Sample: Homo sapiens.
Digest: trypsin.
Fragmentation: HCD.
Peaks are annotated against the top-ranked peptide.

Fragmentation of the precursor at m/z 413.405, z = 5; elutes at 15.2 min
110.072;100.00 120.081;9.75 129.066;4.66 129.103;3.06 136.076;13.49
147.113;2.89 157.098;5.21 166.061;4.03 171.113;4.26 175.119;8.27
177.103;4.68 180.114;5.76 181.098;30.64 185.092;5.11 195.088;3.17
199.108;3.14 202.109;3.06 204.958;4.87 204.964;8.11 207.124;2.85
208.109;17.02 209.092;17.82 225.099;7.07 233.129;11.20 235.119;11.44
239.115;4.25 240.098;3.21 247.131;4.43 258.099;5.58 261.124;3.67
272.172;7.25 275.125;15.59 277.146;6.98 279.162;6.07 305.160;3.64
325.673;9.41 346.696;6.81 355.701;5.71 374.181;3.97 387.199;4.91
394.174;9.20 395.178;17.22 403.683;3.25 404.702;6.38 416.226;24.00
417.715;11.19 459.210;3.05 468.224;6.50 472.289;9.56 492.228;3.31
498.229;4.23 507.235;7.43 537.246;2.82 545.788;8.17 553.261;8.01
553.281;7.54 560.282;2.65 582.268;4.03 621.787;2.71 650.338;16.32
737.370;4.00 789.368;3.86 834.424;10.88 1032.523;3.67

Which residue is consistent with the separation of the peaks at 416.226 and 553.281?
The spacing of 137.055 matches histidine (H), whose residue mass is 137.059.

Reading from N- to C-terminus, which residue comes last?
R, arginine.

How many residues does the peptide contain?
It contains 19 residues.

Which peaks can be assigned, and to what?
[(175.119, "y1"), (272.172, "y2"), (416.226, "y4"), (553.281, "y5"), (277.146, "y5++"), (650.338, "y6"), (325.673, "y6++"), (737.370, "y7"), (834.424, "y8"), (417.715, "y8++"), (1032.523, "y10"), (560.282, "y11++"), (208.109, "b2-H2O"), (209.092, "b2-NH3"), (305.160, "b3-H2O"), (468.224, "b4-H2O"), (507.235, "b9-H2O++"), (157.098, "internal-SP-CO"), (171.113, "internal-PT-CO"), (181.098, "internal-PT-H2O"), (185.092, "internal-SP"), (195.088, "internal-HG"), (199.108, "internal-PT"), (207.124, "internal-PH-CO"), (225.099, "internal-HS"), (233.129, "internal-PY-CO"), (235.119, "internal-PH"), (247.131, "internal-HH-CO"), (261.124, "internal-PY"), (275.125, "internal-HH"), (459.210, "internal-SPHH"), (582.268, "internal-PYSPH"), (110.072, "immonium H"), (136.076, "immonium Y")]

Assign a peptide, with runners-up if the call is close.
{"QPPYSPHHSPTPSPHGSPR": 0.99}

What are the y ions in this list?
y1, y2, y4, y5, y6, y7, y8, y10 and y11.

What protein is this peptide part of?
Nuclear factor of activated T-cells, cytoplasmic 1 (NFATC1, O95644), residues 274 to 292.